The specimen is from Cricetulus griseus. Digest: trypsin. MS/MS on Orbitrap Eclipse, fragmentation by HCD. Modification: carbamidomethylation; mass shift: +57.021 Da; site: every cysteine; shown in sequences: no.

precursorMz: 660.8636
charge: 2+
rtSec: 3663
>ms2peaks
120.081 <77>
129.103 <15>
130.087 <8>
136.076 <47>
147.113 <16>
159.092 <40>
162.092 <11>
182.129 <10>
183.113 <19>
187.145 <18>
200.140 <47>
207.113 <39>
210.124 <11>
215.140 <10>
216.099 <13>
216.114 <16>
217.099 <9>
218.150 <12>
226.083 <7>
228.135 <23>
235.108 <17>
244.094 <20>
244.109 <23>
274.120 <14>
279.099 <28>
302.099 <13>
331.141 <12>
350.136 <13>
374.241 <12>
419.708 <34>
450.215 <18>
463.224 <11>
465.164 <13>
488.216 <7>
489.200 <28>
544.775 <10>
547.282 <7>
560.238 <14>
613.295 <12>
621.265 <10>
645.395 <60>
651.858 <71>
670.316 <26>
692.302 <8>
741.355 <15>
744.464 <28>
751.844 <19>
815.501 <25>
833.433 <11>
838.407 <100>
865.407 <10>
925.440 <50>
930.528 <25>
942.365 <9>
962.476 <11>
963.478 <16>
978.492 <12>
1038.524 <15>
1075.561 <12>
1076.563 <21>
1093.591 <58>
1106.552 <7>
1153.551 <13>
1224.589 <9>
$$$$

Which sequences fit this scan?
QVYDAVGTINLK
Estimated confidence: 99%

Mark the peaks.
129.103	y1-H2O
130.087	y1-NH3
136.076	imm. Y
147.113	y1
200.140	a2
210.124	b2-H2O
228.135	b2
350.136	internal YDA
374.241	y3
488.216	b4-H2O
489.200	b4-NH3
560.238	b5-NH3
645.395	y6
651.858	prec-H2O++
744.464	y7
815.501	y8
930.528	y9
1076.563	y10-NH3
1093.591	y10
Likely co-fragmented peptide: FSGWYDADLSPAGHEEAK (3+, m/z 660.63): y2 218.150, b2 235.108, y5 613.295, y6 670.316, y7 741.355, y8 838.407, y9 925.440, b8 942.365, y10 1038.524, y11 1153.551, y12 1224.589